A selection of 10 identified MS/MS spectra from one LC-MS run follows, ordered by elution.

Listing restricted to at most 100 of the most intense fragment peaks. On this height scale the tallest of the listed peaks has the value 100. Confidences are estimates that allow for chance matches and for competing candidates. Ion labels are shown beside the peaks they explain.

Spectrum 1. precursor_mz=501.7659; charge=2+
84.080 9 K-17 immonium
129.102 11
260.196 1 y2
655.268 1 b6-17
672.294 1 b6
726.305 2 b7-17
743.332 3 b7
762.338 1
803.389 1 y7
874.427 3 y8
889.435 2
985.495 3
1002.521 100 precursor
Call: KADENNAKL
P(correct): 90%
Competing matches: none
Modifications: none
Elemental formula: C41H71N13O16
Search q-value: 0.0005
From protein: Protein virilizer homolog (VIRMA, Q69YN4)
Measured neutral mass: 1001.517 Da

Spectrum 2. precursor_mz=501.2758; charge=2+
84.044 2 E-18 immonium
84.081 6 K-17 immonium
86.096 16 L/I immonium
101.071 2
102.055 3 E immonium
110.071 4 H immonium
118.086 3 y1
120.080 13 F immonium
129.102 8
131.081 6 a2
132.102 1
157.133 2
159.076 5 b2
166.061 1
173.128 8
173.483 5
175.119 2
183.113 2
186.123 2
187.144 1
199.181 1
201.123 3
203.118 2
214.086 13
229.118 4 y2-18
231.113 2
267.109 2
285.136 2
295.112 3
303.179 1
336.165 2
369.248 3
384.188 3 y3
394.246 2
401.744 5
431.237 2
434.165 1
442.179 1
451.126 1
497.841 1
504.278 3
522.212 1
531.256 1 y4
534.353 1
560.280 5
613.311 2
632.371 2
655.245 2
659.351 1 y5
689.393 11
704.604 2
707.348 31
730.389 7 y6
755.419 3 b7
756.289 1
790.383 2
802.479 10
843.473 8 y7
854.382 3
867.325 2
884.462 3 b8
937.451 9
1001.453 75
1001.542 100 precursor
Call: SALAKFHEV
P(correct): 99%
Competing matches: none
Modifications: none
Elemental formula: C46H72N12O13
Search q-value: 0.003
From protein: Nuclear cap-binding protein subunit 1 (NCBP1, Q09161)
Measured neutral mass: 1000.537 Da

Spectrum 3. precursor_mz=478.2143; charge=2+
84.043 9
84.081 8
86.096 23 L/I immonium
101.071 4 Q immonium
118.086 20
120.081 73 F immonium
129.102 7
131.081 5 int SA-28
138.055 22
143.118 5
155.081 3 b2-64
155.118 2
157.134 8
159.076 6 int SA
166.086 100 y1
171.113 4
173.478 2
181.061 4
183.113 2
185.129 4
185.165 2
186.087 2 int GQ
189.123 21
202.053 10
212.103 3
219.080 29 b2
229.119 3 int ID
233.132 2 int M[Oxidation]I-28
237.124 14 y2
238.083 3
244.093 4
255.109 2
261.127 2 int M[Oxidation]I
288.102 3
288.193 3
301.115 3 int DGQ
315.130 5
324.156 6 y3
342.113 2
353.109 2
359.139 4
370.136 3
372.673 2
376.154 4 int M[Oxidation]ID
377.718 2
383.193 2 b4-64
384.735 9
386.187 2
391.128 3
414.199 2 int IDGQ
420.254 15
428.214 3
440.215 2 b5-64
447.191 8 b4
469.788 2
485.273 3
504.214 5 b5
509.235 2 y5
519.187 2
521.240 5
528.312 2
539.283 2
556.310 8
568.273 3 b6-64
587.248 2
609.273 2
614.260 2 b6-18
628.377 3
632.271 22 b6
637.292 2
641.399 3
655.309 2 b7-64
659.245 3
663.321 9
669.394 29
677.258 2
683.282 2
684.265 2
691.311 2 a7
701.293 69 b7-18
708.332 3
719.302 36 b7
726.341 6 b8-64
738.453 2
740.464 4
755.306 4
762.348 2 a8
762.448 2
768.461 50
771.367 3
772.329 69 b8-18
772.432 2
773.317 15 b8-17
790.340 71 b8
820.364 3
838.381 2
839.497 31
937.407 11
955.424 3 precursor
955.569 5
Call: AM[Oxidation]IDGQSAF
P(correct): 99%
Competing matches: none
Modifications: oxidation on M2
Elemental formula: C40H62N10O15S
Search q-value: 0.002
From protein: YTH domain-containing family protein 2 (YTHDF2, Q9Y5A9)
Measured neutral mass: 954.414 Da
Further peaks fit a co-eluting peptide: KINEAIVAV, charge 2, m/z 478.79; its peaks: 118.086 [y1], 189.123 [y2], 288.193 [y3], 485.273 [b4], 556.310 [b5], 669.394 [b6], 768.461 [b7], 839.497 [b8]

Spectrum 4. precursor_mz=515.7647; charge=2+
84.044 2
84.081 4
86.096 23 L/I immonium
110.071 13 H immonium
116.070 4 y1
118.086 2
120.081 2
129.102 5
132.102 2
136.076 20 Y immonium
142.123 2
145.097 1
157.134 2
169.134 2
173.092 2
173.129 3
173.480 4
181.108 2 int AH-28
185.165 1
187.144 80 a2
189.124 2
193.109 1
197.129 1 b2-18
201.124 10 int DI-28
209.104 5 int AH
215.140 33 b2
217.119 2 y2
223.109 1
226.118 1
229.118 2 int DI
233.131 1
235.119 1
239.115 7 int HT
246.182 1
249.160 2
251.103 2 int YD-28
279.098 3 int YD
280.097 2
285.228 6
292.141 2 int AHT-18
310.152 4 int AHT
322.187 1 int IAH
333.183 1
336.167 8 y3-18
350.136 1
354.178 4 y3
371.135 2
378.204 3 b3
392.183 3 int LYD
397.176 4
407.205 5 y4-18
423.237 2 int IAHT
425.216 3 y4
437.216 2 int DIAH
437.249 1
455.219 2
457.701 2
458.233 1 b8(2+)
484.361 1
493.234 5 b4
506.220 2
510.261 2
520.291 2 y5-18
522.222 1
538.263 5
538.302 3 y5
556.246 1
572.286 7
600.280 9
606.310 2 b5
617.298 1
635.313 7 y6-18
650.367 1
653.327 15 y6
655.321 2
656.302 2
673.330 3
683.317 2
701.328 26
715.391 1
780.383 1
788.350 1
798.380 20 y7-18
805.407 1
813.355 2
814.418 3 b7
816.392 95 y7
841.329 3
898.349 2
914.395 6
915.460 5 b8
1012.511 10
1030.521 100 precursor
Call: TLYDIAHTP
P(correct): 99%
Competing matches: none
Modifications: none
Elemental formula: C47H71N11O15
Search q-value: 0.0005
From protein: Malate dehydrogenase, mitochondrial (MDH2, P40926)
Measured neutral mass: 1029.515 Da

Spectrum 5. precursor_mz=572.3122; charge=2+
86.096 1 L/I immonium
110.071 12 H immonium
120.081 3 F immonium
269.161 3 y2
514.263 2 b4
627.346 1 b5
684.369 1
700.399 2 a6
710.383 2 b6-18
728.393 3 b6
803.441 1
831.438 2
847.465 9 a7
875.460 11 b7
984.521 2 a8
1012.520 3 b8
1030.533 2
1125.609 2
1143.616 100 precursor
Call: RVEELTFHL
P(correct): 99%
Competing matches: none
Modifications: none
Elemental formula: C52H82N14O15
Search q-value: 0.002
From protein: Calcium-independent phospholipase A2-gamma (PNPLA8, Q9NP80)
Measured neutral mass: 1142.610 Da

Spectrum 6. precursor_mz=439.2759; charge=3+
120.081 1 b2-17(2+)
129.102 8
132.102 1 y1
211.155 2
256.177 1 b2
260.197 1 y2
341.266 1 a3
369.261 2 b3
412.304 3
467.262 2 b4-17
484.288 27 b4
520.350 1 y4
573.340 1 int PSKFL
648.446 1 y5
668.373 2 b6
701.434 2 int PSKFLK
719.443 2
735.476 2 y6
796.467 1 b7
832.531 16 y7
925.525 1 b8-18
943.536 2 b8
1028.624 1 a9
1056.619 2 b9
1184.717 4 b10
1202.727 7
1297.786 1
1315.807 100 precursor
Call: RVLDPSKFLKI
P(correct): 99%
Competing matches: none
Modifications: none
Elemental formula: C62H106N16O15
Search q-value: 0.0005
From protein: Eukaryotic translation initiation factor 4 gamma 3 (EIF4G3, O43432)
Measured neutral mass: 1314.806 Da

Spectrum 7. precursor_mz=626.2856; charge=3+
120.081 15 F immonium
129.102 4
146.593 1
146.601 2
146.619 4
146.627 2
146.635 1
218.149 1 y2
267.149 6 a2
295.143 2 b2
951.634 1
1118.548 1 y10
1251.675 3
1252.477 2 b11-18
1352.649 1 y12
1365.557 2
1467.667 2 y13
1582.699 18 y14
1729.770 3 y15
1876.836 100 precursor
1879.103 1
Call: FFDDSFSEAHSEFLKA
P(correct): 90%
Competing matches: none
Modifications: none
Elemental formula: C87H117N19O28
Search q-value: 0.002
From protein: Protein disulfide-isomerase A3 (PDIA3, P30101)
Measured neutral mass: 1875.835 Da

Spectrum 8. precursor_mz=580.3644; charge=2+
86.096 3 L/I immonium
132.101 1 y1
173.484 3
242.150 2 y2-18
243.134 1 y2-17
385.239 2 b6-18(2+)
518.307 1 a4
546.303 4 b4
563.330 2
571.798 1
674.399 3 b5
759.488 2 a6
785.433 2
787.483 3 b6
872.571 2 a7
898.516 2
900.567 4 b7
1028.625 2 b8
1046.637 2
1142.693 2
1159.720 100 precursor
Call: RLFEKLLQL
P(correct): 99%
Competing matches: none
Modifications: none
Elemental formula: C55H94N14O13
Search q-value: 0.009
From protein: Inactive phospholipase D5 (PLD5, Q8N7P1)
Measured neutral mass: 1158.714 Da

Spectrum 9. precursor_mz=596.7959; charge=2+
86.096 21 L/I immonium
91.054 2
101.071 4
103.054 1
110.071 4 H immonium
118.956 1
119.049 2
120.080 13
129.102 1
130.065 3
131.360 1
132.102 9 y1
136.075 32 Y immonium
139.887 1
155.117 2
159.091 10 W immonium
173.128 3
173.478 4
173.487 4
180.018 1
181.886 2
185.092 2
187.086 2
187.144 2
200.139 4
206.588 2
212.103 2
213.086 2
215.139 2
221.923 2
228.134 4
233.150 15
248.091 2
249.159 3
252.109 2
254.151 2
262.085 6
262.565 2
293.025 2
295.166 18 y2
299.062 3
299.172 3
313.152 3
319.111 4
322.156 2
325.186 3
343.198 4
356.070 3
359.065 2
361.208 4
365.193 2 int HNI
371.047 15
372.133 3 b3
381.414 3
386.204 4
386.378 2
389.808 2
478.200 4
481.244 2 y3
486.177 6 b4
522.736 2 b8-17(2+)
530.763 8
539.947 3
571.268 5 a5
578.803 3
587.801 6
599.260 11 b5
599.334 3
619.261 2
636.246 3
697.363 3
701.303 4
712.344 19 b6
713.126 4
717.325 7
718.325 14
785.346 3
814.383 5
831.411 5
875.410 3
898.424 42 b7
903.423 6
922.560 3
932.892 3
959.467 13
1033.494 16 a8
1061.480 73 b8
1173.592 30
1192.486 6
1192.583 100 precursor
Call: SM[Oxidation]HNILWYL
P(correct): 99%
Competing matches: none
Modifications: oxidation on M2
Elemental formula: C56H81N13O14S
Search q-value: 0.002
From protein: Glycerophosphodiester phosphodiesterase 1 (GDE1, Q9NZC3)
Measured neutral mass: 1191.577 Da

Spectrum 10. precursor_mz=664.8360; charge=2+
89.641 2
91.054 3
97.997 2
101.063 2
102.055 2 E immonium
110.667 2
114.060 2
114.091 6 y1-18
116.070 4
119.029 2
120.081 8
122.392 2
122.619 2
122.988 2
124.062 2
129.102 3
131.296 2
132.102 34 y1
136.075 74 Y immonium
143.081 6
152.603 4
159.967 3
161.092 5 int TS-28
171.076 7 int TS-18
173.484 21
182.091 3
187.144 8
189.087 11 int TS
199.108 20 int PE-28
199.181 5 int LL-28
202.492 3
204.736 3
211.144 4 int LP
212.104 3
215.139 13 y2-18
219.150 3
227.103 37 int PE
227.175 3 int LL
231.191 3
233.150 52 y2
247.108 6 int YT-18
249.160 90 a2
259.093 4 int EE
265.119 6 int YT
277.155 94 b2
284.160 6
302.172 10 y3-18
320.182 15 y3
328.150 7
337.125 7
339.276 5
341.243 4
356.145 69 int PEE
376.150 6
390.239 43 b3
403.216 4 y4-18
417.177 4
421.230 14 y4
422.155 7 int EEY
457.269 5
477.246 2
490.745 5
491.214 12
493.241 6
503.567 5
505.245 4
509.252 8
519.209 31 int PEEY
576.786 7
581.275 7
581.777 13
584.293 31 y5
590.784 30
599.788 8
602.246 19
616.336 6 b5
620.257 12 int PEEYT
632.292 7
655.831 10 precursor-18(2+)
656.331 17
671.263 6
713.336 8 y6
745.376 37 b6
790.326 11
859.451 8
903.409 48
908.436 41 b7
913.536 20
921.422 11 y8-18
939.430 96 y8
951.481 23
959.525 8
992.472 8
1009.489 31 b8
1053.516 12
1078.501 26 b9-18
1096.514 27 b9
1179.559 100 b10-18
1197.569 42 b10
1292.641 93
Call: YLLPEEYTSTL
P(correct): 99%
Competing matches: none
Modifications: none
Elemental formula: C62H93N11O21
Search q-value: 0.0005
From protein: AarF domain-containing protein kinase 1 (ADCK1, Q86TW2)
Measured neutral mass: 1327.657 Da

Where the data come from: Sample origin: Homo sapiens. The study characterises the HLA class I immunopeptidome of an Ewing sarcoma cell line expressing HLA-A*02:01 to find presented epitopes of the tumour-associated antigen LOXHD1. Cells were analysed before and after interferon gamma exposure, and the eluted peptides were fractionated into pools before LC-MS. Experimental condition: run type: fraction series; strain: SK-N-MC expressing HLA-A*02:01; material: cells; health: Ewing sarcoma; treatment: untreated; extract: HLA class I peptides (bb7.2 immunoprecipitation); fraction: 8. The peptides were analyzed without enzymatic digestion. Spectrometer: Orbitrap Fusion.